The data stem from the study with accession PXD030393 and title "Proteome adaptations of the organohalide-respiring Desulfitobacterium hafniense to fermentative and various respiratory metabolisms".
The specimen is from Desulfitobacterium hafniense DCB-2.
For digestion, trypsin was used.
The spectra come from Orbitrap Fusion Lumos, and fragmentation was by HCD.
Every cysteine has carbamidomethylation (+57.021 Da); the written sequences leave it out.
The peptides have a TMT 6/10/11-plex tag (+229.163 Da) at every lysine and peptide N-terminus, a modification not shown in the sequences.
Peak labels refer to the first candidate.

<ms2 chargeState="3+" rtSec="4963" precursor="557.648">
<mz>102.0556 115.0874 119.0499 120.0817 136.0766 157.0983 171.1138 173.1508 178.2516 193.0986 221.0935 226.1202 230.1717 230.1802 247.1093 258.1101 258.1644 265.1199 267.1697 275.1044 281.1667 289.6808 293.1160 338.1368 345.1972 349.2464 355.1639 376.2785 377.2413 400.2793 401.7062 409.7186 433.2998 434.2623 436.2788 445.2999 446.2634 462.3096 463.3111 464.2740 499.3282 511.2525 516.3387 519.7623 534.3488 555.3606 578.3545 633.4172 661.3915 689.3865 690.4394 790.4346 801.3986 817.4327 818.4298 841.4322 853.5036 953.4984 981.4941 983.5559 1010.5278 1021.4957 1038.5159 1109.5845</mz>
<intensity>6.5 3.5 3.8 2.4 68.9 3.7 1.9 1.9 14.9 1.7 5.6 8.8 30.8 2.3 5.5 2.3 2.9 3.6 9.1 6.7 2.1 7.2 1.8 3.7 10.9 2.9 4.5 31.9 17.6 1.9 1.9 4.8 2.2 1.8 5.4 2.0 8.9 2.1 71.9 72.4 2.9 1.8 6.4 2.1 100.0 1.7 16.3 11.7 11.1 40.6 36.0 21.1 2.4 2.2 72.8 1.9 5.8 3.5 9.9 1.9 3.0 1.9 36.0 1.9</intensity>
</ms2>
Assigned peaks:
376.2785  y1 +K
463.3111  y2 +S
534.3488  y3 +A
633.4172  y4 +V
690.4394  y5 +G
853.5036  y6 +Y
377.2413  b1 +F
464.2740  b2 +S
689.3865  b4 +PQ
818.4298  b5 +E
981.4941  b6 +Y
1038.5159  b7 +G
445.2999  y2-H2O
516.3387  y3-H2O
446.2634  b2-H2O
801.3986  b5-NH3
1021.4957  b7-NH3
349.2464  a1
436.2788  a2
661.3915  a4
790.4346  a5
953.4984  a6
1010.5278  a7
157.0983  int. GV
171.1138  int. VA
193.0986  int. YG-CO
221.0935  int. YG
226.1202  int. PQ
258.1101  int. QE
265.1199  int. EY-CO
275.1044  int. EY-H2O
293.1160  int. EY
355.1639  int. PQE
102.0556  imm E
120.0817  imm F
136.0766  imm Y
230.1717  tag ion
Call: FSPQEYGVASK
Probability: 99%
PTMs: only the fixed ones | Monoisotopic mass: 1669.9081 Da | Explained intensity: 86% | Bond coverage: 9 of 10 | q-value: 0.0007 | Source protein: Extracellular solute-binding protein family 3 (Dhaf_1043, B8FZM9) | Precursor neutral mass: 1669.922 Da | Order taken from the database: P3-Q4